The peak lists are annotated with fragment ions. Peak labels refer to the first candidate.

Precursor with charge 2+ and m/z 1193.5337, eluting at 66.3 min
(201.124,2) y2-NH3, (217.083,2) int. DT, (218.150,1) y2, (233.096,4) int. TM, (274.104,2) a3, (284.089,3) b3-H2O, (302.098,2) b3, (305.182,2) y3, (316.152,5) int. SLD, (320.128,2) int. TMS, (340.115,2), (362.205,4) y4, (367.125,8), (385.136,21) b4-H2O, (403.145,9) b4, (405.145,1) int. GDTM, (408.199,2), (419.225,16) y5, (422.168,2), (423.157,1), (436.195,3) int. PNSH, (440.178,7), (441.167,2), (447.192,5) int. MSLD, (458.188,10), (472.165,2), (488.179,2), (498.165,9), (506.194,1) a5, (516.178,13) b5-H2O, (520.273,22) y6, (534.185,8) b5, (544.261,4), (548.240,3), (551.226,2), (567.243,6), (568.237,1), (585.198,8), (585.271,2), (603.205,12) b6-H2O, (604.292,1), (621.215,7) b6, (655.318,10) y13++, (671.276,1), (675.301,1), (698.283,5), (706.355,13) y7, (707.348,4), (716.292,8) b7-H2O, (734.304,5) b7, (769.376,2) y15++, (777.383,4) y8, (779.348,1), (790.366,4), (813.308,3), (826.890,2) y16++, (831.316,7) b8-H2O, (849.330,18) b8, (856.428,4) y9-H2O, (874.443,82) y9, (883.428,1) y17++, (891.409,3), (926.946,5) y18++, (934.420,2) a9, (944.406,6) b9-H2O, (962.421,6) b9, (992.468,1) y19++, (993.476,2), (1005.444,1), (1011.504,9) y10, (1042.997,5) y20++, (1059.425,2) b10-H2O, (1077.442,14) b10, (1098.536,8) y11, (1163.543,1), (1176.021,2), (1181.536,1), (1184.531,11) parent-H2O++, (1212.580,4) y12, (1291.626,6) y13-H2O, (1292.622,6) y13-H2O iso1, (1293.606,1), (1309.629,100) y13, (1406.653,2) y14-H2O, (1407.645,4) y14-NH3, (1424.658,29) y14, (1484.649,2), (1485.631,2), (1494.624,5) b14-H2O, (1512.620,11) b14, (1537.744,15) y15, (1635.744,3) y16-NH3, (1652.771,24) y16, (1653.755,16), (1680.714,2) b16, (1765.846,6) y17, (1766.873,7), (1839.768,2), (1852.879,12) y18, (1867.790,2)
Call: EGDTMSLDIDPNSHPAWTGGSAK (confidence 99%)
Theoretical neutral mass: 2385.0543 Da
Backbone bonds with an ion: 19 of 22
From protein: Large ribosomal subunit protein bL31 (rpmE, A1B8V7)
Taxon: Paracoccus denitrificans
Observed mass: 2385.053 Da
Order not fixed by the main ion series: E1-D3, A22-K23

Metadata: organism=Paracoccus denitrificans PD1222. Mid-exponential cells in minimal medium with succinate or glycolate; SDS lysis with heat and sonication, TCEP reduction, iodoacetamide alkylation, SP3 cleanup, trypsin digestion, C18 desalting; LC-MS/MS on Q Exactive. The sample: strain: PD1222; material: cells; time: mid-exponential phase; extract: SDS lysate, tryptic peptides (SP3). The peptides result from digestion with trypsin. Instrument of acquisition: Q Exactive.